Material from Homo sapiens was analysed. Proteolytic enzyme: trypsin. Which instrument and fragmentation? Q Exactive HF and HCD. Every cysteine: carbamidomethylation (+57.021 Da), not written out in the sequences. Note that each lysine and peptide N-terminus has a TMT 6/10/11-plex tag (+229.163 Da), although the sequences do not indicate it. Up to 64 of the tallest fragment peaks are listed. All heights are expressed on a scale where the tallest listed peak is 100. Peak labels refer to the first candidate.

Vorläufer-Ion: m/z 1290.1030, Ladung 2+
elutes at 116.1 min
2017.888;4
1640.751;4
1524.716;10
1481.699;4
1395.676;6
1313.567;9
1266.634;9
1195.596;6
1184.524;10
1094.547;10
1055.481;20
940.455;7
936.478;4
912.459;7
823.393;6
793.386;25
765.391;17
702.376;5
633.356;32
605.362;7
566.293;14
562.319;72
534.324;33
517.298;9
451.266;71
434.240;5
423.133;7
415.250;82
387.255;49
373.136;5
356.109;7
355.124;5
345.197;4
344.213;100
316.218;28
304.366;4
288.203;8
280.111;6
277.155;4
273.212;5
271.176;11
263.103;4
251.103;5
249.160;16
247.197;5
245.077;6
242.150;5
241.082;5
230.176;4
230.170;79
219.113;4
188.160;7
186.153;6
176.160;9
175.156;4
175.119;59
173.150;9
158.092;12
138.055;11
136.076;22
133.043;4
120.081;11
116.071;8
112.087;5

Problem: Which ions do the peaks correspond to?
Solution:
  175.12 y1+ +R
  288.20 y2+ +L
  451.27 y3+ +Y
  566.29 y4+ +D
  823.39 y6+ +QE
  936.48 y7+ +I
  1094.55 y9+ +GT
  1195.60 y10+ +T
  1266.63 y11+ +A
  1395.68 y12+ +E
  1524.72 y13+ +E
  2017.89 y17+
  344.21 b1+ +N
  415.25 b2+ +A
  562.32 b3+ +F
  633.36 b4+ +A
  793.39 b5+ +C
  940.46 b6+ +F
  1055.48 b7+ +D
  1184.52 b8+ +E
  1313.57 b9+ +E
  158.09 y1-NH3+
  271.18 y2-NH3+
  434.24 y3-NH3+
  316.22 a1+
  387.26 a2+
  534.32 a3+
  605.36 a4+
  765.39 a5+
  912.46 a6+
  219.11 int. AF
  242.15 int. IQ
  245.08 int. DE
  249.16 int. YL-CO
  263.10 int. FD
  277.16 int. YL
  355.12 int. QED-H2O
  373.14 int. QED
  423.13 int. CFD
  112.09 R-NH3 immonium
  120.08 F immonium
  133.04 C(cam) immonium
  136.08 Y immonium
  230.17 intact tag

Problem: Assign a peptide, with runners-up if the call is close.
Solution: NAFACFDEEATGTIQEDYLR
P(correct): 99%

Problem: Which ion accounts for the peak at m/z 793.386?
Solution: At m/z 793.386: b5+, corresponding to the first 5 residues (NAFAC), charge 1+.

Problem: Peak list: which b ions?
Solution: b1, b2, b3, b4, b5, b6, b7, b8 and b9.

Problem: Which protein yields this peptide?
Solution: Myosin regulatory light chain 12A (MYL12A, P19105), residues 104 to 123; number of other genes with the same peptide: 1.